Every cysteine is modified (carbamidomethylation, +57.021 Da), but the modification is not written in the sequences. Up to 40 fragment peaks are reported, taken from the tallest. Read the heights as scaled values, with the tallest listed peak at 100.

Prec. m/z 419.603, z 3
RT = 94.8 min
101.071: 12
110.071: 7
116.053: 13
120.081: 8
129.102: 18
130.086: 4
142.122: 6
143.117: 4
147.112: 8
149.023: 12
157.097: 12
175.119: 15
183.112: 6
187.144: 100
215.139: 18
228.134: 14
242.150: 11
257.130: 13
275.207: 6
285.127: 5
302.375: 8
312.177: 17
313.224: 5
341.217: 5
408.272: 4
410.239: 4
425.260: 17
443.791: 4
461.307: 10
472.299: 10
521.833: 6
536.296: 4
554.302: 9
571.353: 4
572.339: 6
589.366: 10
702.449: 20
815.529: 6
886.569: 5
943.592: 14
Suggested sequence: TIVGALIQSVKK
Confidence: 99%
Elemental formula: C57H105N15O16 | Monoisotopic mass: 1255.7864 Da | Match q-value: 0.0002 | Precursor neutral mass: 1255.787 Da | Residues whose order the peaks leave open: T1-I2, S9-V10
Matched peaks: y1 at 147.112, y2 at 275.207, y4 at 461.307, y5 at 589.366, y6 at 702.449, y7 at 815.529, y7^2 at 408.272, y8 at 886.569, y8^2 at 443.791, y9 at 943.592, y9^2 at 472.299, y10^2 at 521.833, b2 at 215.139, y1-H2O at 129.102, y1-NH3 at 130.086, y5-H2O at 571.353, y5-NH3 at 572.339, a2 at 187.144, int VG at 157.097, int VGA at 228.134, int IQ at 242.150, int IVGA at 341.217, imm Q at 101.071

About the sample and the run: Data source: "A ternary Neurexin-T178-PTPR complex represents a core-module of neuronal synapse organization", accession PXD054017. Species listed for the study: Mus musculus and Rattus norvegicus. Recorded for this sample: material: brain membrane fraction; treatment: none (input membranes); method: Q Exactive HF-X, HCD top25. Peptides were generated by digestion with trypsin. How were the ions fragmented? By HCD.